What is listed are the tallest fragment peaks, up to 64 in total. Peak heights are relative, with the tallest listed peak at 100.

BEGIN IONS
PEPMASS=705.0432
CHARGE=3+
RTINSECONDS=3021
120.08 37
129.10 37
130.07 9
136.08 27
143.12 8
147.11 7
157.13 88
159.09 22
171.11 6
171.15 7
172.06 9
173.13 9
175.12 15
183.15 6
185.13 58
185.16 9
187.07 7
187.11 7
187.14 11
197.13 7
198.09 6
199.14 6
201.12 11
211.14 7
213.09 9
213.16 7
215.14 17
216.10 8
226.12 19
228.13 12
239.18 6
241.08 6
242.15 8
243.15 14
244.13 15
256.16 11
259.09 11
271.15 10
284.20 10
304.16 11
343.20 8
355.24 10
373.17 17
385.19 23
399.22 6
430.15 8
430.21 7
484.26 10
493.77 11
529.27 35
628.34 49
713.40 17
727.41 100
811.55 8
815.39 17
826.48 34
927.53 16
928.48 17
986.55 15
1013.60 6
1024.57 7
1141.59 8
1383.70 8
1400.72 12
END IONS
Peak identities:
120.08  immonium F
157.13  a_2+
159.09  immonium W
171.15  int(VV-CO)
173.13  int(TV-CO)
185.13  b_2+
185.16  int(LV-CO)
198.09  int(NT-H2O)
199.14  int(VV)
201.12  int(TV)
213.09  int(PD)
213.16  int(LV)
216.10  int(NT)
226.12  int(PQ)
244.13  int(DK)
259.09  y_2-NH3+
284.20  b_3+
343.20  int(VDK)
355.24  int(VVR)
373.17  y_3+
399.22  b_4+
430.21  int(DKW)
529.27  y_4+
628.34  y_5+
713.40  b_6+
727.41  y_6+
826.48  y_7+
927.53  y_8+
1383.70  y_12-NH3+
1400.72  y_12+
Candidates:
1. ALVDKWPDFNTVVVRPQE [99%]
Chemical formula: C97H149N25O28
Share of listed intensity explained: 63%
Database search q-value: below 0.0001
Protein match: Glycine N-acyltransferase (Glyat, Q91XE0)
Precursor neutral mass: 2112.108 Da
Peptide ends: one end was not made by the enzyme
Order not fixed by the main ion series: A1-L2, K5-W6, P7-N10, P16-E18

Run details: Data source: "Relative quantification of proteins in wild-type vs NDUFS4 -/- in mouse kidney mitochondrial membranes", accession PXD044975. This sample is of Mus musculus origin. Conditions of this sample: material: kidney mitochondrial membranes; genotype: wild type; health: healthy; time: age 4-5 weeks. Cleaved with trypsin. Tandem mass spectra were obtained on Q Exactive HF by means of HCD fragmentation.